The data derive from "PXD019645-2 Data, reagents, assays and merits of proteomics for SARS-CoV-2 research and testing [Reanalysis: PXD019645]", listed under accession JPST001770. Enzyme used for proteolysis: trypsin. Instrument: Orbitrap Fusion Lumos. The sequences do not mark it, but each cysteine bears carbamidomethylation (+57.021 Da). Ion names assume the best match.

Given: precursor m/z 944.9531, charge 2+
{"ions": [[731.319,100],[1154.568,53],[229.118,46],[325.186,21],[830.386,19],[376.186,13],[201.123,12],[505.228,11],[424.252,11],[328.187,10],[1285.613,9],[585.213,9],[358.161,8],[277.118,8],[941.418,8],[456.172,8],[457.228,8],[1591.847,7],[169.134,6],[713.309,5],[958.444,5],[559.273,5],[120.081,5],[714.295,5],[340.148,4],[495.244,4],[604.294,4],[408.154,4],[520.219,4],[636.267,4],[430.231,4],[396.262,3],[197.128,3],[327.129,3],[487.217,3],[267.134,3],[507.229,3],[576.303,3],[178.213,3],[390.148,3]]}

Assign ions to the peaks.
520.219 is y4, 731.319 is y6 +PN, 830.386 is y7 +V, 958.444 is y8 +Q, 1154.568 is y10 +PV, 1285.613 is y11 +M, 229.118 is b2 +VE, 328.187 is b3 +V, 457.228 is b4 +E, 604.294 is b5 +F, 713.309 is y6-H2O, 714.295 is y6-NH3, 941.418 is y8-NH3, 201.123 is a2, 576.303 is a5, 169.134 is int(PV-CO), 197.128 is int(PV), 277.118 is int(EF), 325.186 is int(PVQ), 327.129 is int(PND), 340.148 is int(EVE-H2O), 358.161 is int(EVE), 376.186 is int(VEF), 424.252 is int(PVQV), 456.172 is int(PNDE), 505.228 is int(EVEF), 507.229 is int(VEFM), 585.213 is int(PNDEE), 120.081 is imm F

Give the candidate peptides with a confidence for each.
{"VEVEFMPVQVPNDEEK": "very strong"}

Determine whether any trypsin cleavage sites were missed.
None present.

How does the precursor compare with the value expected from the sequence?
The calculated m/z is 944.9535, so the error is -0.4 ppm.